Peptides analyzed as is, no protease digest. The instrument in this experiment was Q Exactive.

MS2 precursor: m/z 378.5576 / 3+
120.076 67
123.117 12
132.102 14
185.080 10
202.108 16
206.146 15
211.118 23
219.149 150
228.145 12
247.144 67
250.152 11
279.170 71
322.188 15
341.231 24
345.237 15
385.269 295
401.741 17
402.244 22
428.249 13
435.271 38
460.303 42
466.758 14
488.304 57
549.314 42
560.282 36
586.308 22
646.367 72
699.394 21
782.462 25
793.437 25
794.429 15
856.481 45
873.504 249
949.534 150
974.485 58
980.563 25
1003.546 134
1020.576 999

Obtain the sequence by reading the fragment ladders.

The precursor's neutral mass is 1132.651 Da, given m/z 378.5576 and charge 3+.

The y series goes from the C-terminus, and its starting value is water plus a proton (19.018):
y2 322.188: +303.170 = possibly F + R (order not shown)
y3 435.271: +113.083 = L/I
y4 549.314: +114.043 = N
y5 646.367: +97.053 = P
y6 793.437: +147.070 = F
y7 949.534: +156.097 = R
y8 1020.576: +71.042 = A
From the final y ion to the full peptide (MH+): 113.08 = L/I

b series, reading in from the N-terminus, initial value a proton (1.007):
b 341.231: +340.224 = an open gap
b 699.394: +358.163 = an open gap
From: last b ion; to: whole peptide (MH+ - H2O); difference: 416.25 = an open gap

The steps fix LARFPNL[303.170], where a mass stands for residues that they leave open. Leu and Ile weigh the same, so both are written L.

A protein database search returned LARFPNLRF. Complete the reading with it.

Gap 303.170 -> RF (303.170)
Total: 1132.651 Da calculated, 1132.651 Da from the precursor.

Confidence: high, 99%
Peak labels: 1020.576 -> y8 | 949.534 -> y7 | 1003.546 -> y8-17 | 646.367 -> y5 | 549.314 -> y4 | 435.271 -> y3 | 793.437 -> y6 | 341.231 -> b3 | 699.394 -> b6 | 322.188 -> y2 | 466.758 -> y7-17^2 | 228.145 -> int(AR)